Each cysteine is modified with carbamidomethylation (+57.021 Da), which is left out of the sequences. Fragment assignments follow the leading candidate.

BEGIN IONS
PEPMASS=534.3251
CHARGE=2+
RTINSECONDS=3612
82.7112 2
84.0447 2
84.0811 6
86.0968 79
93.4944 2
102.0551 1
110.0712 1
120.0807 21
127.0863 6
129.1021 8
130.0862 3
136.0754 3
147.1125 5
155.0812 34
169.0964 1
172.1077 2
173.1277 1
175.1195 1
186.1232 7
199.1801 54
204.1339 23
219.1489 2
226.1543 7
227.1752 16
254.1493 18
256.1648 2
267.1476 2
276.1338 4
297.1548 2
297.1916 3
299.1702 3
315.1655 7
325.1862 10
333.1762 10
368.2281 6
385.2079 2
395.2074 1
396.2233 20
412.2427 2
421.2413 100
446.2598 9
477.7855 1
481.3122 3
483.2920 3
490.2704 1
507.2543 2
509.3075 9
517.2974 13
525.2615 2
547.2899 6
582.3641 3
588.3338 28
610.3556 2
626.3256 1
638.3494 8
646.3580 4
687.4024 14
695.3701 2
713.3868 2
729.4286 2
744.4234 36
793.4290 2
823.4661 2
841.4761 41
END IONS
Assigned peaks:
m/z 84.04: imm. E-H2O
m/z 84.08: imm. K-NH3
m/z 86.10: imm. L/I
m/z 102.06: imm. E
m/z 127.09: PG-CO internal
m/z 129.10: y1-H2O
m/z 130.09: y1-NH3
m/z 147.11: y1
m/z 155.08: PG internal
m/z 186.12: y2-H2O
m/z 199.18: a2
m/z 204.13: y2
m/z 227.18: b2
m/z 254.15: PGV internal
m/z 256.16: AAI internal
m/z 299.17: GVAA internal
m/z 315.17: y3-H2O
m/z 325.19: PGVA internal
m/z 333.18: y3
m/z 385.21: AAIE internal
m/z 396.22: PGVAA internal
m/z 421.24: y9²⁺
m/z 446.26: y4
m/z 477.79: y10²⁺
m/z 509.31: PGVAAI internal
m/z 517.30: y5
m/z 588.33: y6
m/z 687.40: y7
m/z 744.42: y8
m/z 823.47: y9-H2O
m/z 841.48: y9
Rank 1: ILPGVAAIEGK (prob. 0.99)
Modifications: none
Chemical formula: C49H86N12O14
Calculated mass: 1066.6386 Da
Precursor error: -2.8 ppm
Share of listed intensity explained: 84%
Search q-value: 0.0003
From protein: Phosphoglycerate kinase (pgk, D8DY78)
Organism: Segatella baroniae
Order not fixed by the main ion series: none
Likely co-fragmented peptide: AGFFVGPM(ox)VK, 2+, precursor 534.78. Ions: b3 276.13, y4 490.27, y5 547.29, y6 646.36, y7 793.43

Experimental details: Derived from Segatella baroniae B14. Enzyme used for proteolysis: trypsin. Peptides were fragmented with HCD and the spectra were recorded on Q Exactive HF.